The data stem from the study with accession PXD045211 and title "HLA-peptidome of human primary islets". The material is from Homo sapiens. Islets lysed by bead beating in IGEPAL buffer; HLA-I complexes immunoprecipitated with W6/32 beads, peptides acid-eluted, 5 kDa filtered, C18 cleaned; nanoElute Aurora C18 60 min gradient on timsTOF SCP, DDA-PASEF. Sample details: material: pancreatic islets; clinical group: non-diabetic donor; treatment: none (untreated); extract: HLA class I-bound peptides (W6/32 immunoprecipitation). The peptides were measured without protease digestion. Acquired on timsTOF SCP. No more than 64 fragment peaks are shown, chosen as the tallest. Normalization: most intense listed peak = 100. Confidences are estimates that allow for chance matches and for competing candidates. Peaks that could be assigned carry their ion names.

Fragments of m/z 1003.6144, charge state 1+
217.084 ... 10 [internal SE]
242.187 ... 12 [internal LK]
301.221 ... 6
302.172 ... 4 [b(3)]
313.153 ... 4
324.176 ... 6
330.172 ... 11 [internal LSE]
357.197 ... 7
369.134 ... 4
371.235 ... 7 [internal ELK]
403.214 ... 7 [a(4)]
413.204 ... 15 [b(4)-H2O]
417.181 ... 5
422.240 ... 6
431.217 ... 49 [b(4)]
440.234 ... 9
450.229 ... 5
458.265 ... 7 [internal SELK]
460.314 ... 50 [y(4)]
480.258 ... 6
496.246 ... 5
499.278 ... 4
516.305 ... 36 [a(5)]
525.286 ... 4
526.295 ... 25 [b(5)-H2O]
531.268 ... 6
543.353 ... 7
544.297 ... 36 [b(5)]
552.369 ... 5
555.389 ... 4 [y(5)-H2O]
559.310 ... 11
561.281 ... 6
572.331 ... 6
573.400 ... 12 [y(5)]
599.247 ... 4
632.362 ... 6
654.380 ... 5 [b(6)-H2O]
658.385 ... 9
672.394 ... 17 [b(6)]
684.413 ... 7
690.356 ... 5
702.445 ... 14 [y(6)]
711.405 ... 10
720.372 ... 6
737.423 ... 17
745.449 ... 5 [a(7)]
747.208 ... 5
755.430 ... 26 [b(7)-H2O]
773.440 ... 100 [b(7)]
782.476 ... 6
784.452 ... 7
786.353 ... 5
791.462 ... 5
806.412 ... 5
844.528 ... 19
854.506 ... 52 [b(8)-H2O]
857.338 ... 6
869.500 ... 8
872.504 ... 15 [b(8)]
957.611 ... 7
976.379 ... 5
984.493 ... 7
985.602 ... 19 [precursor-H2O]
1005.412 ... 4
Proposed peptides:
  TLSELKTVL (confidence 99%)
PTMs: none | Calculated monoisotopic mass: 1002.5961 Da | Mass error: +11.0 ppm | Explained intensity: 67% | Bond coverage: 6 of 8 | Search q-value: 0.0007 | Protein: ATP synthase peripheral stalk subunit OSCP, mitochondrial (ATP5PO, P48047) | Taxon: Homo sapiens | Observed mass: 1002.607 Da